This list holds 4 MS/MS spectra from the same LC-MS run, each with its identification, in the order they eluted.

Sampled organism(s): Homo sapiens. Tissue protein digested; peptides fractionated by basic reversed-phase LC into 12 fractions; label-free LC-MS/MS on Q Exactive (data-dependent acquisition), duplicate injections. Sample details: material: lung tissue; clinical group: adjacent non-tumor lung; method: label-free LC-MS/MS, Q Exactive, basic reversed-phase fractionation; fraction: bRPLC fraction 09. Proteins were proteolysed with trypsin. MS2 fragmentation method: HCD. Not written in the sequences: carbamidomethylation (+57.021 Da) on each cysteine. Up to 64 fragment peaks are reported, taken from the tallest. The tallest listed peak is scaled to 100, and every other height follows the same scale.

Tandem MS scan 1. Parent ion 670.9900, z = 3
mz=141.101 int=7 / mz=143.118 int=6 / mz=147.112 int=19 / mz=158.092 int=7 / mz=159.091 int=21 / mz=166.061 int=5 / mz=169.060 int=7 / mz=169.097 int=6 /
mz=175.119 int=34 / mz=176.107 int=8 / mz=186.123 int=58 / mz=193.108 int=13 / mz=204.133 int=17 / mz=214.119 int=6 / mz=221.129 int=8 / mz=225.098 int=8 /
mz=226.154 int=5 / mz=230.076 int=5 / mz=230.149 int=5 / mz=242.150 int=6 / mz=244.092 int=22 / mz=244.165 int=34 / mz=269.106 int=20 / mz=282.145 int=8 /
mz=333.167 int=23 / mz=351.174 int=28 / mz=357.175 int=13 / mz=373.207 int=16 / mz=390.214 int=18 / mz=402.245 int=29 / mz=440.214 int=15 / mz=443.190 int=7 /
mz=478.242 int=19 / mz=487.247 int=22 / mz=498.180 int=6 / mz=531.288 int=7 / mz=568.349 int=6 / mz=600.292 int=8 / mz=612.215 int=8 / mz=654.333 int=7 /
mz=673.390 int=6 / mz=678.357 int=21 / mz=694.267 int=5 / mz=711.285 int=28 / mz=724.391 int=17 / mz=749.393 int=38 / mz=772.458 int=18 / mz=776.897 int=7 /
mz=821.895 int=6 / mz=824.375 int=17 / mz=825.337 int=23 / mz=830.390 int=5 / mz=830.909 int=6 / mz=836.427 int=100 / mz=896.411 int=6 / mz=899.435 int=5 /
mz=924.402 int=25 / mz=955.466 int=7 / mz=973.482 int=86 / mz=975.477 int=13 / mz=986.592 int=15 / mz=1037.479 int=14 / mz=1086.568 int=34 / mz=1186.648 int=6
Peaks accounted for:
- 158.092: y1-NH3
- 175.119: y1
- 186.123: a2
- 214.119: b2
- 225.098: HS internal
- 230.076: ND internal
- 269.106: HM internal
- 333.167: b3-H2O
- 351.174: b3
- 357.175: EVGA internal
- 402.245: y4
- 443.190: NDNV internal
- 478.242: y9-H2O^2
- 487.247: y9^2
- 531.288: y5
- 678.357: y6
- 694.267: b6-NH3
- 711.285: b6
- 749.393: y7
- 821.895: y15-NH3^2
- 825.337: b7
- 830.390: y15^2
- 836.427: y8
- 924.402: b8
- 955.466: y9-H2O
- 973.482: y9
- 1037.479: b9
- 1086.568: y10
Proposed sequence: NVHMNDNVLHSAFEVGAR isolated at M+1
Posterior probability: 90%

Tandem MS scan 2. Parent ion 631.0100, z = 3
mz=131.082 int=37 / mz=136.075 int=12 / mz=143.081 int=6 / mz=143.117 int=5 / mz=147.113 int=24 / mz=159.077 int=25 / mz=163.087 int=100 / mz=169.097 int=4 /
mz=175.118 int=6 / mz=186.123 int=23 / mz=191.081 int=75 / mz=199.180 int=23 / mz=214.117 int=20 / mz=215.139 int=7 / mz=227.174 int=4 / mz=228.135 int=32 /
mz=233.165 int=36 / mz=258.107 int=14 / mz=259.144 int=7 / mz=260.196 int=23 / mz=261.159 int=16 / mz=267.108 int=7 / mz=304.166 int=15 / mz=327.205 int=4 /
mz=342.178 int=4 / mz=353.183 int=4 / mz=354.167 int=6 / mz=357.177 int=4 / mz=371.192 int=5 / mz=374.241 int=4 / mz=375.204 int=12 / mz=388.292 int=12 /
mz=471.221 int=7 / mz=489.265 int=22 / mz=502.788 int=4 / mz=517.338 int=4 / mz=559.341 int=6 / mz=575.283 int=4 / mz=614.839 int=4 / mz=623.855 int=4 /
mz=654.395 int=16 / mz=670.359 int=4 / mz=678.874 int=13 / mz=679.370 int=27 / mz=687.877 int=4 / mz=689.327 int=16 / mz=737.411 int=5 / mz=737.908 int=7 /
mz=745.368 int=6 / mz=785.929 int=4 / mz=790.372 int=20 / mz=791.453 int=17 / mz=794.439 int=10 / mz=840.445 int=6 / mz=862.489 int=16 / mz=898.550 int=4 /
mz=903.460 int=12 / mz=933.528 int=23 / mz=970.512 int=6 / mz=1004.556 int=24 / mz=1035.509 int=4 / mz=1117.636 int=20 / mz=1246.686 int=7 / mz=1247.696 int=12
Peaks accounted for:
- 143.081: AA internal
- 147.113: y1
- 163.087: a1
- 186.123: NV-CO internal
- 191.081: b1
- 214.117: NV internal
- 228.135: LN internal
- 258.107: QE internal
- 260.196: y2
- 267.108: HE internal
- 304.166: b2
- 327.205: LNV internal
- 342.178: NVQ internal
- 353.183: QEL-H2O internal
- 357.177: VQE internal
- 371.192: QEL internal
- 388.292: y3
- 471.221: NVQE internal
- 502.788: y9^2
- 517.338: y4
- 614.839: y11-H2O^2
- 623.855: y11^2
- 654.395: y5
- 678.874: y12-H2O^2
- 679.370: y12-NH3^2
- 687.877: y12^2
- 737.411: y13^2
- 737.908: y13^2 iso1
- 785.929: y14-NH3^2
- 791.453: y6
- 794.439: y14^2
- 862.489: y7
- 933.528: y8
- 1004.556: y9
- 1117.636: y10
- 1246.686: y11
Proposed sequence: [Carbamyl]-FLNVQELAAAHHEKLK
Posterior probability: 99%

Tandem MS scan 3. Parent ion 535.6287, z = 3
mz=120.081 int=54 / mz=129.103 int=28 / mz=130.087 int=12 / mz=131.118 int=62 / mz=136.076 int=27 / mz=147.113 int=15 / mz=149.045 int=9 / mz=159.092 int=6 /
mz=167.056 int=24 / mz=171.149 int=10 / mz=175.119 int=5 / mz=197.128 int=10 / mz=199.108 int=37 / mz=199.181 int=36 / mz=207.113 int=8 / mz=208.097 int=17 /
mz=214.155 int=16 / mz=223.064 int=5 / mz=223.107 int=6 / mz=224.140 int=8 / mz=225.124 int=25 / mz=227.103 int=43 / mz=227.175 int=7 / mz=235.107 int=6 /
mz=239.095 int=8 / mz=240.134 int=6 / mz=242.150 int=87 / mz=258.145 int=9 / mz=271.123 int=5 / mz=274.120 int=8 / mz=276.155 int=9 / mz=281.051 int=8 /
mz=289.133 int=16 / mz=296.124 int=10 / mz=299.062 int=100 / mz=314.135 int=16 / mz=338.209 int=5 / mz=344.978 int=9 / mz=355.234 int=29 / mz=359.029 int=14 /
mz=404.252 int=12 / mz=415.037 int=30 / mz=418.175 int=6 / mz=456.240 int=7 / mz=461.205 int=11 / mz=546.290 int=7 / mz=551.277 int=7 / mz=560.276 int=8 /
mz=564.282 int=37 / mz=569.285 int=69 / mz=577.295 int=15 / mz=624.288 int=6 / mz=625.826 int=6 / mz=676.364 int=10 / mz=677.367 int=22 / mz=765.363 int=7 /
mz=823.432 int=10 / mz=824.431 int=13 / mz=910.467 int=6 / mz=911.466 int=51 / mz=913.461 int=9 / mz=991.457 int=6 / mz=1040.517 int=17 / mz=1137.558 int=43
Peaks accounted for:
- 120.081: imm F
- 129.103: y1-H2O
- 130.087: y1-NH3
- 147.113: y1
- 199.108: PE-CO internal
- 199.181: LL-CO internal
- 207.113: SF-CO internal
- 214.155: a2
- 224.140: b2-H2O
- 225.124: b2-NH3
- 227.103: PE internal
- 227.175: LL internal
- 235.107: SF internal
- 242.150: b2
- 258.145: y2-H2O
- 274.120: IC internal
- 276.155: y2
- 289.133: CK internal
- 296.124: PES-H2O internal
- 314.135: PES internal
- 338.209: b3-NH3
- 355.234: b3
- 404.252: y3
- 418.175: CKE internal
- 456.240: y7^2
- 461.205: PESF internal
- 560.276: y9-H2O^2
- 564.282: y4
- 569.285: y9^2
- 625.826: y10^2
- 677.367: y5
- 824.431: y6
- 911.466: y7
- 1040.517: y8
- 1137.558: y9
Proposed sequence: LQLLPESFICKEK
Posterior probability: 99%

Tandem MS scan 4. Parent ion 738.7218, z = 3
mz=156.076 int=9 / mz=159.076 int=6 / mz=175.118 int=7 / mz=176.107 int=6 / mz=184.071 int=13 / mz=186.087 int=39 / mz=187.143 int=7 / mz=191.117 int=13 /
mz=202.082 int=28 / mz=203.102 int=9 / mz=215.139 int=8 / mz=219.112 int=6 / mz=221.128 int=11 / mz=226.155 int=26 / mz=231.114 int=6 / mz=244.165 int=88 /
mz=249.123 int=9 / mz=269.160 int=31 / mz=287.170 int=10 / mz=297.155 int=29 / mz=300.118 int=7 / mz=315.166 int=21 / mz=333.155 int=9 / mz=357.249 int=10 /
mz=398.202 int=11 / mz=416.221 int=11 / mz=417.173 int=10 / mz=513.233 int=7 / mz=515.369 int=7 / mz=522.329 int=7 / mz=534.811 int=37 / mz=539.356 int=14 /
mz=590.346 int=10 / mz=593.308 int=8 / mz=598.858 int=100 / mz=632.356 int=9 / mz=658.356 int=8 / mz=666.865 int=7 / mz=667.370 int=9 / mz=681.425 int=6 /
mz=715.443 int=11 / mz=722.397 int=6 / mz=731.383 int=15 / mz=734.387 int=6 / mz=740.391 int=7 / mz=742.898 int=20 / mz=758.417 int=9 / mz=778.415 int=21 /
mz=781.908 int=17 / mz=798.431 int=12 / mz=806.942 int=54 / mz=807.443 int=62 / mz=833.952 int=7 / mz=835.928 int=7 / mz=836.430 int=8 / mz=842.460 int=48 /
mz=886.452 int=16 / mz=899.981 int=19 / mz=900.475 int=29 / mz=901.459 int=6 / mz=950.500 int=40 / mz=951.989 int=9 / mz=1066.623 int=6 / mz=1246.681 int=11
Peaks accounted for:
- 184.071: b2-H2O
- 187.143: TI-CO internal
- 202.082: b2
- 215.139: TI internal
- 287.170: a3
- 297.155: b3-H2O
- 315.166: b3
- 398.202: b4-H2O
- 513.233: b5-H2O
- 515.369: y4
- 590.346: y10-NH3^2
- 598.858: y10^2
- 715.443: y6
- 758.417: y13^2
- 798.431: y14-NH3^2
- 806.942: y14^2
- 807.443: y14^2 iso1
- 833.952: y15-NH3^2
- 842.460: y15^2
- 899.981: y16^2
- 900.475: y16^2 iso1
- 950.500: y17^2
Proposed sequence: [Carbamyl]-GTITDAPGFDPLRDAEVLRK
Posterior probability: 90%